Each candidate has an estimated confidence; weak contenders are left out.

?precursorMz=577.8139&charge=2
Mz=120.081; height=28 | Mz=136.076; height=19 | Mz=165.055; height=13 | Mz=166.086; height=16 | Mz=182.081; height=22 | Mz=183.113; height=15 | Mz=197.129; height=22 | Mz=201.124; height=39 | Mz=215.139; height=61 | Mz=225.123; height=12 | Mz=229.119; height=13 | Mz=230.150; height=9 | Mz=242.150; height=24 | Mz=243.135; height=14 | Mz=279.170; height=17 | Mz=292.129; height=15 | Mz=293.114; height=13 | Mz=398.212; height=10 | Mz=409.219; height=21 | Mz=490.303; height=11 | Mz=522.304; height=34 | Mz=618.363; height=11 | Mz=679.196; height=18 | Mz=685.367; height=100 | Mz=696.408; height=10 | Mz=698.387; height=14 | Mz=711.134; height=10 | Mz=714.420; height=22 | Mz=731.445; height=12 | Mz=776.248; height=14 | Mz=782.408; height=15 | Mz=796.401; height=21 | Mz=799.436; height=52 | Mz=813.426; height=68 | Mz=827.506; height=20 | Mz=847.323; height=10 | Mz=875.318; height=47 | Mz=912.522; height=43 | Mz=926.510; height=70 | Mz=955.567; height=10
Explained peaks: 166.086 [y(1) +F]; 409.219 [y(3) +SR]; 522.304 [y(4) +L]; 685.367 [y(5) +Y]; 813.426 [y(6) +Q]; 926.510 [y(7) +L]; 229.119 [b(2) +EV]; 796.401 [y(6)-NH3]; 398.212 [y(6)-H2O^2+]; 201.124 [a(2)]; 242.150 [int. LQ]; 292.129 [int. QY]; 120.081 [Imm-F]; 136.076 [Imm-Y]
Peptide matches:
1. EVLQYLSRF	0.99
Modified residues: none
Formula: C54H83N13O15
Error: +0.1 ppm
Explained intensity: 48%
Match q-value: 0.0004
From protein: Class E basic helix-loop-helix protein 41 (BHLHE41, Q9C0J9)
Protein positions: 141-149
Species: Homo sapiens
Precursor neutral mass: 1153.613 Da

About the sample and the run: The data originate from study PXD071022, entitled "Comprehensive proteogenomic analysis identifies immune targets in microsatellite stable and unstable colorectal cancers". The sample comes from Homo sapiens. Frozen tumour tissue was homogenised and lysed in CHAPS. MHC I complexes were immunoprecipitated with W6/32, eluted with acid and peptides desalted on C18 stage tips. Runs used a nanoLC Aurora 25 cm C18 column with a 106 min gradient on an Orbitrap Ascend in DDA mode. Recorded for this sample: material: primary tumor tissue (colon); clinical group: colorectal adenocarcinoma; extract: HLA class I peptides (W6/32 immunoprecipitation). Which protease was used? None; the peptides were measured undigested. Acquisition was done on Orbitrap Ascend.